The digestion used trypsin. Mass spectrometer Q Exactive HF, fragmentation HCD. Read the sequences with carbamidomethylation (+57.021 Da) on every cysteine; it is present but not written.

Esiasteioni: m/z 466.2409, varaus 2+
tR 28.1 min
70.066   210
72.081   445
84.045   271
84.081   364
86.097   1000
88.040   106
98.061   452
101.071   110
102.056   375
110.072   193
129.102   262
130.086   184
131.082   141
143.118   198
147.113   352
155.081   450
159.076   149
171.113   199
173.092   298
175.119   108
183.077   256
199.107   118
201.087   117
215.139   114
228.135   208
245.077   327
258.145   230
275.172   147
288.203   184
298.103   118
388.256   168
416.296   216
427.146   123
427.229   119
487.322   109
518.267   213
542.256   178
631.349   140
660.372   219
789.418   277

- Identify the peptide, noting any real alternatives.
  1. EADEVLQK (confidence 99%)

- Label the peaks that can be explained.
  147.113: y1 | 275.172: y2 | 388.256: y3 | 487.322: y4 | 201.087: b2 | 129.102: y1-H2O | 130.086: y1-NH3 | 258.145: y2-NH3 | 183.077: b2-H2O | 298.103: b3-H2O | 427.146: b4-H2O | 102.056: a1 | 173.092: a2 | 245.077: int(DE) | 72.081: imm V | 84.045: imm E-H2O | 84.081: imm K-NH3 | 86.097: imm L/I | 88.040: imm D | 101.071: imm Q

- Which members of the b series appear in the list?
  b2.

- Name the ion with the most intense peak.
  The signal at m/z 86.097 is annotated imm L/I: the immonium ion of leucine or isoleucine.

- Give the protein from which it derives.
  Major facilitator superfamily (MFS) profile domain-containing protein (CELE_Y82E9BR.16, Q9BKR9, Caenorhabditis elegans), residues 311 to 318; the same sequence is also encoded elsewhere (other genes: 1).